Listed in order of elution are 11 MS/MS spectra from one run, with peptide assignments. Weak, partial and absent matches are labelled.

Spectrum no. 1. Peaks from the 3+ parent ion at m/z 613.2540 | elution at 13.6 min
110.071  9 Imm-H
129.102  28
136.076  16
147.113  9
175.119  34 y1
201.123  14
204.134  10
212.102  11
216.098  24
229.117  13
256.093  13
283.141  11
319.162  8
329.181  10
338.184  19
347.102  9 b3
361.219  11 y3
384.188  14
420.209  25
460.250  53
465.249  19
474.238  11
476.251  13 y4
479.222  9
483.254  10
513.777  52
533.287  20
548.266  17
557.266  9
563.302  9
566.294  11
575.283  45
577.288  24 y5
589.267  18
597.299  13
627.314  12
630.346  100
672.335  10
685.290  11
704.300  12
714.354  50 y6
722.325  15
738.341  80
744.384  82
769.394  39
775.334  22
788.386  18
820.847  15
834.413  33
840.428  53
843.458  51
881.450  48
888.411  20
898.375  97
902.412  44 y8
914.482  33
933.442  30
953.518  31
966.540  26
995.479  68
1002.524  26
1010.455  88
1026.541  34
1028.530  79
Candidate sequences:
1) DC(+57.02)AIEAEM(+15.99)GMHTDVSR 90%

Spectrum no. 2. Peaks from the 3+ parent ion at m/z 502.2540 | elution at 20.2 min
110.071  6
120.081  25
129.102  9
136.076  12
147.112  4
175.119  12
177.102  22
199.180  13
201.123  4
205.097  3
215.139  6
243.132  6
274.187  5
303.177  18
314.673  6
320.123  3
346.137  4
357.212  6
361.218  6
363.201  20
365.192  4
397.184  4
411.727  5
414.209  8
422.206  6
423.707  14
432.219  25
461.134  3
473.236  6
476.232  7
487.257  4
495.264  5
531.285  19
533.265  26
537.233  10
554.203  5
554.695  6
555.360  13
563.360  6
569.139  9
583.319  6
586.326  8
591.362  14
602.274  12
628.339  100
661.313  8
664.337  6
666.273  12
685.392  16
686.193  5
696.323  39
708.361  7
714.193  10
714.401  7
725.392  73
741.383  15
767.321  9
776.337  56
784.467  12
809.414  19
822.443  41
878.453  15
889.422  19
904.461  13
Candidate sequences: unidentified

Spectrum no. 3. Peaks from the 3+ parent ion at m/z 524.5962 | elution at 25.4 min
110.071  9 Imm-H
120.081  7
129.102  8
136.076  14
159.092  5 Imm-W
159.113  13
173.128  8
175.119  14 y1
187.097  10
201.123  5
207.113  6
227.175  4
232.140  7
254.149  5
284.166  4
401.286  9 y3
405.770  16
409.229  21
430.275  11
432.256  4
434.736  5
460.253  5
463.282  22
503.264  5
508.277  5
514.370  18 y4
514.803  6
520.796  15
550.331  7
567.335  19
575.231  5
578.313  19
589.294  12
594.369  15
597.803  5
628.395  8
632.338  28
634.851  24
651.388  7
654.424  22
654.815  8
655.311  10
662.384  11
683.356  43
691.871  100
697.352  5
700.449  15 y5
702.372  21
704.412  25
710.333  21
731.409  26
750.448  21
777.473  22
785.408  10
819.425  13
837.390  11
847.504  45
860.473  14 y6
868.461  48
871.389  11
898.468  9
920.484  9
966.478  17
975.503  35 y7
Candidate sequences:
1) HSDEKDC(+57.02)WLIIR 90%

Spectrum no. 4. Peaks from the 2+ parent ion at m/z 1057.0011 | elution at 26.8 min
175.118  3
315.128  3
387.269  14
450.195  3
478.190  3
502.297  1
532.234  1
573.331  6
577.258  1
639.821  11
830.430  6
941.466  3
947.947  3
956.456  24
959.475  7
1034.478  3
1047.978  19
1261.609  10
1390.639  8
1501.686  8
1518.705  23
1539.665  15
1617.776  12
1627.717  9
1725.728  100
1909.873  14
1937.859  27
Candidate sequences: unassigned

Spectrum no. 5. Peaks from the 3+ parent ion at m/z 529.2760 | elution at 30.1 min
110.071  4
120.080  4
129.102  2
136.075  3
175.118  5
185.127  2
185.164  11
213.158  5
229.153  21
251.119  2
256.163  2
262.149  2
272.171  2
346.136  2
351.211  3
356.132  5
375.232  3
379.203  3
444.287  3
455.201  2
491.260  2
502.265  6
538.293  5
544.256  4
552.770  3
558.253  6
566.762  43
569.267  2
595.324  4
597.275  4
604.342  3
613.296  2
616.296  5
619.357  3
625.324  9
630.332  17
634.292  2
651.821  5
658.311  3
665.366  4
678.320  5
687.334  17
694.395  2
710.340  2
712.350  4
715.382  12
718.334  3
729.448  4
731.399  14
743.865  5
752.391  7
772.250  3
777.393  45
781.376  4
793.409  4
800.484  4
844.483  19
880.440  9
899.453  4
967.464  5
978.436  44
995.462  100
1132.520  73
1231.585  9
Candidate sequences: unassigned

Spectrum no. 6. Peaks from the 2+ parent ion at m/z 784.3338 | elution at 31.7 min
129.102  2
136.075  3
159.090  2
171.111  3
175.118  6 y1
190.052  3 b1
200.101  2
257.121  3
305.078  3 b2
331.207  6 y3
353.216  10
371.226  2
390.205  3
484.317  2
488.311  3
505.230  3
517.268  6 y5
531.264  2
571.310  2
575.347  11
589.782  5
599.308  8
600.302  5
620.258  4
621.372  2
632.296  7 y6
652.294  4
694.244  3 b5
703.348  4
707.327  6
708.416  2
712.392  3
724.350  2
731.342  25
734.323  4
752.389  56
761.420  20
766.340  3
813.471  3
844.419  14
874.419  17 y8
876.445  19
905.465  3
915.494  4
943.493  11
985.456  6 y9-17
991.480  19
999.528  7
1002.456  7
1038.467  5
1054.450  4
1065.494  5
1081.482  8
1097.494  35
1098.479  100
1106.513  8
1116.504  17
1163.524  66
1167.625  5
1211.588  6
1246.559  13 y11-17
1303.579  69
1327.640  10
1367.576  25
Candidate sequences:
1) (+42.01)-M(+15.99)DFNQLEDADGVR 90%

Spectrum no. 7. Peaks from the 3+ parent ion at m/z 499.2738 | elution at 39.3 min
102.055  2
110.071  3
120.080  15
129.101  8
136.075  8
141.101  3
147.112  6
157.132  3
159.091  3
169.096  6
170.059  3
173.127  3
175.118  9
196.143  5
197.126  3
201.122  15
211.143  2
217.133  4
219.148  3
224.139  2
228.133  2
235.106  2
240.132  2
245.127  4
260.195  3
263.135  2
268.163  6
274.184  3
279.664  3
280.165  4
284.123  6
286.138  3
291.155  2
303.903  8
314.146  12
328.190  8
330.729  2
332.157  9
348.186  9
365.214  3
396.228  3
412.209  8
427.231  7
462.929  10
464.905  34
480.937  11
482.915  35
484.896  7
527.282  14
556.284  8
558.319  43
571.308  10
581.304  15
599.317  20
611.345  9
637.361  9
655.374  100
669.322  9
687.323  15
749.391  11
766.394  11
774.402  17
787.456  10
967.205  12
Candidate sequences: none found

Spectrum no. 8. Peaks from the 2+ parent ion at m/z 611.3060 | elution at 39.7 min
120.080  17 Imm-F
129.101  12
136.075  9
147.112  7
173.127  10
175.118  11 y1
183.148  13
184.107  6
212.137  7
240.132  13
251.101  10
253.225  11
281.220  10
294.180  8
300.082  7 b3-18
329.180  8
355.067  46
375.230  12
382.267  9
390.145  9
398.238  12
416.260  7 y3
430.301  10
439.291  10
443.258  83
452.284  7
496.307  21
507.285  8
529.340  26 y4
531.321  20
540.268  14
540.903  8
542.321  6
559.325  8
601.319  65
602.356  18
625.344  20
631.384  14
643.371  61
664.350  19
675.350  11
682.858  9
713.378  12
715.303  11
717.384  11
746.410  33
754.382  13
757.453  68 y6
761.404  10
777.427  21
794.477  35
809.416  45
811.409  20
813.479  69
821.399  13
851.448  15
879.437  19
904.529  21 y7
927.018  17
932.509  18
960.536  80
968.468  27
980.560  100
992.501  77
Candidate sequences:
1) DSDFDLLIQR 75%

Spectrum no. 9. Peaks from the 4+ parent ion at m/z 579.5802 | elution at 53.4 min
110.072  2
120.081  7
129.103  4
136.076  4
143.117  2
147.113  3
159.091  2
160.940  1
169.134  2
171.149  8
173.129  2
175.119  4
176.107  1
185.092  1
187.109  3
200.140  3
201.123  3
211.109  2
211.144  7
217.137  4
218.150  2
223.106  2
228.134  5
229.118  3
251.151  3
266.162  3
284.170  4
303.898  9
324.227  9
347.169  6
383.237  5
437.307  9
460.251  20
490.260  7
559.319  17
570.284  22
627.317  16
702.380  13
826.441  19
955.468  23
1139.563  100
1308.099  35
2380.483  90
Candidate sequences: unassigned

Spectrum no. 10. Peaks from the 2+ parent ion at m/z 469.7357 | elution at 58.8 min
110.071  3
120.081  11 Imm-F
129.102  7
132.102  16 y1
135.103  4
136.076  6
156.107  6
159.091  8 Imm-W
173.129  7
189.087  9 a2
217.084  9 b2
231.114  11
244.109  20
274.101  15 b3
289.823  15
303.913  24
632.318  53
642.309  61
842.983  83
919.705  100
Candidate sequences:
1) SEGWFTVL 55%

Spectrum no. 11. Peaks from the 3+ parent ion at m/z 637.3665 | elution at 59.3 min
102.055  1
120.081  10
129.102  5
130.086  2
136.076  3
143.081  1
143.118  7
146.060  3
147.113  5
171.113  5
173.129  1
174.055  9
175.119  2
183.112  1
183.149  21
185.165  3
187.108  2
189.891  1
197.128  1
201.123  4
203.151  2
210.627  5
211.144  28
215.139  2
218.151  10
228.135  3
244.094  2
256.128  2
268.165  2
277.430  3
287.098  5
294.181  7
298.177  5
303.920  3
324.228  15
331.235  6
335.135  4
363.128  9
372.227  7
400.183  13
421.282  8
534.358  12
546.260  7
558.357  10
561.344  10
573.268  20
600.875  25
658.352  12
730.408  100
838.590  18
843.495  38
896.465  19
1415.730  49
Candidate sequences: no confident match

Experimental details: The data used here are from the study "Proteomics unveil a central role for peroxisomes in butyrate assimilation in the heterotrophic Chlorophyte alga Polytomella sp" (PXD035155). The specimen is from Polytomella sp. SAG 198.80. The proteins were cleaved with trypsin. Instrument of acquisition: Q Exactive HF.